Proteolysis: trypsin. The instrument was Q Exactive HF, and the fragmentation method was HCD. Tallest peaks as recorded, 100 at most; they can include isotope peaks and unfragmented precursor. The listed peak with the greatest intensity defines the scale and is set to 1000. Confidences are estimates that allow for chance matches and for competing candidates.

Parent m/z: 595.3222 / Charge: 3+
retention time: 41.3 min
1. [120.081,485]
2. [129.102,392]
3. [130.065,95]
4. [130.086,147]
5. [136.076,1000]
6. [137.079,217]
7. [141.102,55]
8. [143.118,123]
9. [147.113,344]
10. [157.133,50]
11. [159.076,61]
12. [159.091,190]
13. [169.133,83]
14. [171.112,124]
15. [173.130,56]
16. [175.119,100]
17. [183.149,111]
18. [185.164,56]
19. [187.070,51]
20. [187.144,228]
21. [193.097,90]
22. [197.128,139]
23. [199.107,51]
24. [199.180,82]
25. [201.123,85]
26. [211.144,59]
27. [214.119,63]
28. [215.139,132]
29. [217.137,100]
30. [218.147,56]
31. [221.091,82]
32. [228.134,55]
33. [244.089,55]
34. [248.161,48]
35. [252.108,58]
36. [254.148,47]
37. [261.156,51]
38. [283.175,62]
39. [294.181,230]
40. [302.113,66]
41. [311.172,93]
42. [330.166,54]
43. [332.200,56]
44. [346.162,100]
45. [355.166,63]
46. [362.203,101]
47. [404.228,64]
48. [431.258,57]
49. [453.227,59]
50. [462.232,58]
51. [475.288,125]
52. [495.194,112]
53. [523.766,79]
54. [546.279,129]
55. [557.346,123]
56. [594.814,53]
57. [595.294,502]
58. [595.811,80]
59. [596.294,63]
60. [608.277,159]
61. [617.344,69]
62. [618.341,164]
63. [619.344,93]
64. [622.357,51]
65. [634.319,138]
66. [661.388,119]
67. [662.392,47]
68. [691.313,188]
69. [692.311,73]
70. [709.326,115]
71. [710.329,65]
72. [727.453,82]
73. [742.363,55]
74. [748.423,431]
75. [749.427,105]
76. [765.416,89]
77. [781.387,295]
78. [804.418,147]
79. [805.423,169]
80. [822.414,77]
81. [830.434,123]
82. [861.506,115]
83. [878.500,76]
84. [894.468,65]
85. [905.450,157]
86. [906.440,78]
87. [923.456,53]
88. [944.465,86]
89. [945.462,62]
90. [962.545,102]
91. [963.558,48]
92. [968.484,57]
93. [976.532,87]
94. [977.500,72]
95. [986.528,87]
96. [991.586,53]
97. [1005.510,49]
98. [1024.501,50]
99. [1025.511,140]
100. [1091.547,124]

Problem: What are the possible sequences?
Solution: HNENLTLTLSSVLNTK
Confidence in the match: 99%

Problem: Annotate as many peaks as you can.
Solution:
m/z 129.102: y1-H2O
m/z 130.086: y1-NH3
m/z 147.113: y1
m/z 248.161: y2
m/z 252.108: b2
m/z 346.162: b6-H2O(2+)
m/z 355.166: b6(2+)
m/z 362.203: y3
m/z 431.258: y8(2+)
m/z 453.227: b8-H2O(2+)
m/z 462.232: b8(2+)
m/z 475.288: y4
m/z 495.194: b4
m/z 608.277: b5
m/z 661.388: y6
m/z 662.392: y6 M+1
m/z 691.313: b6-H2O
m/z 692.311: b6-H2O M+1
m/z 709.326: b6
m/z 710.329: b6 M+1
m/z 748.423: y7
m/z 749.427: y7 M+1
m/z 822.414: b7
m/z 861.506: y8
m/z 905.450: b8-H2O
m/z 906.440: b8-NH3
m/z 923.456: b8
m/z 962.545: y9